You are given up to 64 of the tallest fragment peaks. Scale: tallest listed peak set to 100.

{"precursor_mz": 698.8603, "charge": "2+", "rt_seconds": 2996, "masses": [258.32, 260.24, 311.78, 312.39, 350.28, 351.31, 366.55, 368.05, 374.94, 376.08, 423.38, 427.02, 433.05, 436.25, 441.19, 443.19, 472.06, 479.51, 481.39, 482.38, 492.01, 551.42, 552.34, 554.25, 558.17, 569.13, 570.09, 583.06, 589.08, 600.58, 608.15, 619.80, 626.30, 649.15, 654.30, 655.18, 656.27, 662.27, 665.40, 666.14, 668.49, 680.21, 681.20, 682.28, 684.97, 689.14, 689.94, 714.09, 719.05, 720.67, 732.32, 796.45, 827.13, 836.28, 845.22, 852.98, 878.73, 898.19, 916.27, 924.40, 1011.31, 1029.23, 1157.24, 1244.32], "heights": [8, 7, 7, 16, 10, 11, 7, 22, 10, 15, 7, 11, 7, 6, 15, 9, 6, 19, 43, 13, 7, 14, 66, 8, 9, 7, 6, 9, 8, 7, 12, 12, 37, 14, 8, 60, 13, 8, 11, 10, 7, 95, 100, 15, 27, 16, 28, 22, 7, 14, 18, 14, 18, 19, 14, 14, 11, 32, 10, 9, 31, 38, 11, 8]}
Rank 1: EVDEQMLAIQSK(+6)
Estimated probability: 0.99
Molecular formula: C52[13C]6H99N15O22S
Calculated monoisotopic mass: 1395.7011 Da
Mass error: +3.5 ppm
Matched intensity: 27%
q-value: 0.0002
Marked peaks: {"552.34": "y5", "481.39": "y4", "1029.23": "b9", "689.94": "p-18^2+", "368.05": "y3", "732.32": "b6", "845.22": "b7", "796.45": "y7", "482.38": "y4 M+1", "665.40": "y6", "916.27": "b8", "350.28": "y3-18", "924.40": "y8", "583.06": "b5-18", "1244.32": "b11"}

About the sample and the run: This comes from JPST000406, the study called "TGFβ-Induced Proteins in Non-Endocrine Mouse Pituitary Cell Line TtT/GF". The material is from Mus musculus. Sample conditions: strain: TtT/GF; material: cultured cells; silac mix: vehicle (light) and SB431542 TGFβ receptor I inhibitor (heavy); fraction: fraction 1. Protease: trypsin. Mass spectrometer used: LTQ Orbitrap. The fragment scans are low resolution (about ±0.5 m/z).